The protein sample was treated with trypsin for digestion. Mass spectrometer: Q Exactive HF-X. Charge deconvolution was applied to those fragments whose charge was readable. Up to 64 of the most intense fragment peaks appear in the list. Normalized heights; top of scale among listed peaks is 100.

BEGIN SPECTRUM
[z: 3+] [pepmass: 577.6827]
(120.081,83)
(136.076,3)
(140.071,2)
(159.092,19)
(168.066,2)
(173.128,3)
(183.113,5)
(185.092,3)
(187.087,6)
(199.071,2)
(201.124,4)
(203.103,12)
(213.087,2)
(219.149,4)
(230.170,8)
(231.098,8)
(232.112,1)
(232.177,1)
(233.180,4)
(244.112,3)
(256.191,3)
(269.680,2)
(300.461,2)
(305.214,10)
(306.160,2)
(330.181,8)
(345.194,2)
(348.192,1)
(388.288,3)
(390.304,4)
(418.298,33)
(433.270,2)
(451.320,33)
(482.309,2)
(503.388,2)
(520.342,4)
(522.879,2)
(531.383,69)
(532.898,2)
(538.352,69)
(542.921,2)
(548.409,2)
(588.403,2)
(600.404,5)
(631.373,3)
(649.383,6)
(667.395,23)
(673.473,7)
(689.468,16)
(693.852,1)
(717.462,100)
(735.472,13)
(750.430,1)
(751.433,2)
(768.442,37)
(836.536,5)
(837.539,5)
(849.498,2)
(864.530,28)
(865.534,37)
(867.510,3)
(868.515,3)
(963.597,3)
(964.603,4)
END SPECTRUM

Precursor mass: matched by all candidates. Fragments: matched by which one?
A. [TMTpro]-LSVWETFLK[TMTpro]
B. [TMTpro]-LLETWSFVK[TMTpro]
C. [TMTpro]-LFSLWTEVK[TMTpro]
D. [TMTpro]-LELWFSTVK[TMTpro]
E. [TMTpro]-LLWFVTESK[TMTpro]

E

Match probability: 99%
Peak labels:
ion	m/z
b(3)	717.462
F immonium	120.081
y(2)	538.352
b(2)	531.383
y(4)	768.442
y(1)	451.320
b(1)	418.298
b(4)	864.530
y(3)	667.395
W immonium	159.092
a(3)	689.468
TE-CO internal	203.103
cleaved tag	305.214
TE internal	231.098
FVT-H2O internal	330.181
y(3)-H2O	649.383
VT-H2O internal	183.113
a(4) 13C	837.539
a(4)	836.536
VT internal	201.124
a(1)	390.304
y(2)-H2O	520.342
VT-CO internal	173.128
b(5)	963.597
y(5)	867.510
y(5)-H2O	849.498
TE-H2O internal	213.087
a(2)	503.388
y(2) 2+	269.680
FVT internal	348.192
y(4)-H2O	750.430